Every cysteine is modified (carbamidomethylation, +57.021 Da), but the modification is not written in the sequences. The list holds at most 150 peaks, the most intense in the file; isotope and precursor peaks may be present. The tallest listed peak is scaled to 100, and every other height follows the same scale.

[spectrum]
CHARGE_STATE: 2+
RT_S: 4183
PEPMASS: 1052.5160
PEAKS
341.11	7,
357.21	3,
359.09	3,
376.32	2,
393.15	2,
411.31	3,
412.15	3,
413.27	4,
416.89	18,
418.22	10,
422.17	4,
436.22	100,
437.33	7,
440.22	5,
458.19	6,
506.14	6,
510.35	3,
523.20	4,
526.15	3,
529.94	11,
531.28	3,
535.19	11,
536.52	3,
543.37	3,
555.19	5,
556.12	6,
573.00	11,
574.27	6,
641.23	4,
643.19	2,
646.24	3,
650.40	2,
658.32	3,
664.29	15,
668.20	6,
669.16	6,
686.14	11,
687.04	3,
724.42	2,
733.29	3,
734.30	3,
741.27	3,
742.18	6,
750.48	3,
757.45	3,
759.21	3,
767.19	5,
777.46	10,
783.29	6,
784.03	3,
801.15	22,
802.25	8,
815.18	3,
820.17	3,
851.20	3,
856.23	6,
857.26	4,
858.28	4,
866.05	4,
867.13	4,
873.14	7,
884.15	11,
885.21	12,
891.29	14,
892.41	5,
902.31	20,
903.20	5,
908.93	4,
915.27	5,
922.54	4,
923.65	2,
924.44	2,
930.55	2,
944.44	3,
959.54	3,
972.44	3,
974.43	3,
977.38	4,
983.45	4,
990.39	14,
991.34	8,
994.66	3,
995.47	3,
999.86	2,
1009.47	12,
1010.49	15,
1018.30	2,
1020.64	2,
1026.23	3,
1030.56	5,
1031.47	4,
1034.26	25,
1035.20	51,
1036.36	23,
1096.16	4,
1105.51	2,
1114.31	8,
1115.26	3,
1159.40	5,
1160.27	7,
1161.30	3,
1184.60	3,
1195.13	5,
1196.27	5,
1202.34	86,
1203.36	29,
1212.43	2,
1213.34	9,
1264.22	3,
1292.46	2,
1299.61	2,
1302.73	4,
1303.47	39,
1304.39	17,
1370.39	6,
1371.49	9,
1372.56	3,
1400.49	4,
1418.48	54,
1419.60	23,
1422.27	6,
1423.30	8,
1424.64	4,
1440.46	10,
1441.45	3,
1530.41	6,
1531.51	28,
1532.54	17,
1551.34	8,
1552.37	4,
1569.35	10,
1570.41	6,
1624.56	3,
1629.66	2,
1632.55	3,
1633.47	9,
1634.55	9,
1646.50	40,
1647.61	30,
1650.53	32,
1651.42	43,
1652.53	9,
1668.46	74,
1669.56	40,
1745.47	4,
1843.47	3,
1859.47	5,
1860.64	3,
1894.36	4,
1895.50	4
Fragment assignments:
y4 436.22
y11 1202.34
b15 1668.46
y13 1418.48
y15 1646.50
b15 13C 1669.56
y12 1303.47
b15-H2O 1650.53
y15 13C 1647.61
y11 13C 1203.36
y14 1531.51
y13 13C 1419.60
b7 801.15
b8 902.31
y12 13C 1304.39
y14 13C 1532.54
y6 664.29
y8 891.29
y9 990.39
b8-NH3 885.21
b8-H2O 884.15
b5 573.00
y5 535.19
b6 686.14
b14 1569.35
b13 1440.46
y7 777.46
b11 1213.34
b13-NH3 1423.30
b7 13C 802.25
b10 1114.31
y9 13C 991.34
y4 13C 437.33
b6-H2O 668.20
b14 13C 1570.41
y8 13C 892.41
b8 13C 903.20
y13-H2O 1400.49
y7-H2O 759.21
y6-H2O 646.24
b13 13C 1441.45
b10 13C 1115.26
b6 13C 687.04
b3 359.09
y10 1105.51
y15-NH3 1629.66
Ranked matches: {"CPTVDIDTPDVNIEVPEGK[+6.0201]": "99%"}
Formula: C83[13C]6H144N22O34S
Cleavages seen: 13 of 18
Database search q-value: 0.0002
Protein match: AHNAK nucleoprotein (Ahnak, E9Q616)
Residues: 4201-4219
Taxon: Mus musculus
Order not shown by the fragments: C1-T3, P16-K19

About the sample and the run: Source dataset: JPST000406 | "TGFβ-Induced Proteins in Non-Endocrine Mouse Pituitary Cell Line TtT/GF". This sample is of Mus musculus origin. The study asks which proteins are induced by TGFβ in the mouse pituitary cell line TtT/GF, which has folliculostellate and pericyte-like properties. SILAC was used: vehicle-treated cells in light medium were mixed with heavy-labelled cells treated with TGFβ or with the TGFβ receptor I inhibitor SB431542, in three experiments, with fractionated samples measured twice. Sample details: strain: TtT/GF; material: cultured cells; silac mix: vehicle (light) and SB431542 TGFβ receptor I inhibitor (heavy); fraction: fraction 1. The protease here was trypsin. The instrument was LTQ Orbitrap. The fragment scans are low resolution (about ±0.5 m/z).